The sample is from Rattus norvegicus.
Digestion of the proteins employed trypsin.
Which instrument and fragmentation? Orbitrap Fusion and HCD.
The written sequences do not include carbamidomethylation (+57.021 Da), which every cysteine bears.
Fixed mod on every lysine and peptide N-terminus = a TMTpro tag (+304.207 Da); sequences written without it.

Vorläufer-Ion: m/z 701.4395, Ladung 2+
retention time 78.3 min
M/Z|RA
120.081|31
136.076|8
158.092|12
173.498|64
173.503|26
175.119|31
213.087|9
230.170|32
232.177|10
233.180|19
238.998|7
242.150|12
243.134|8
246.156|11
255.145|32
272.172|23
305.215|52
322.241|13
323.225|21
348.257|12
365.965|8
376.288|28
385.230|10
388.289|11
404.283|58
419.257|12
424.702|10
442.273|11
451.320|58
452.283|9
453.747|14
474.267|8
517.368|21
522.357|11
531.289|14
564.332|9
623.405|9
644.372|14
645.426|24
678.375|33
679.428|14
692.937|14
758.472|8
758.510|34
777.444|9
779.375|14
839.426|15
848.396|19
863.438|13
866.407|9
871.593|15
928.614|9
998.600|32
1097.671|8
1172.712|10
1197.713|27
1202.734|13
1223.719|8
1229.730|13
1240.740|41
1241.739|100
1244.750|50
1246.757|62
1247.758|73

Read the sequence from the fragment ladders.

The precursor at m/z 701.4395 with charge 2+ has a neutral mass of 1400.864 Da.

y ions in order from the C-terminus, measured from water plus a proton (19.018):
y1 175.119: +156.101 = R
y2 272.172: +97.053 = P
y4 474.267: +202.095 = a gap (could be A + M, or T + T, in either order)
y5 531.289: +57.022 = G
y6 644.372: +113.083 = L/I
y? 998.600: +354.228 = an open gap
What is left from the last y ion to MH+: 403.27 = V with the terminal +304.21

b ladder, read from the N-terminal end, beginning with a proton (1.007):
b1 404.283: +403.276 = V with the terminal +304.21
b2 517.368: +113.085 = L/I
b3 645.426: +128.058 = Q
b4 758.510: +113.084 = L/I
b5 871.593: +113.083 = L/I
b6 928.614: +57.021 = G

Result: VLQLLG<202.095>PR, incomplete where a mass is shown. Mass does not tell L from I, so L stands for either.

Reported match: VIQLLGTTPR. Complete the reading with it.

TT accounts for the 202.095 gap (calc. 202.095).
Calculated mass 1400.868 Da; observed 1400.864 Da.

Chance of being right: 0.99
Fragment matches:
- y1+, 175.119
- y2+, 272.172
- y4+, 474.267
- y5+, 531.289
- y6+, 644.372
- y9+, 998.600
- b1+, 404.283
- b2+, 517.368
- b3+, 645.426
- b4+, 758.510
- b5+, 871.593
- b6+, 928.614
- y1-NH3+, 158.092
- y2-NH3+, 255.145
- a1+, 376.288
- whole tag, 305.215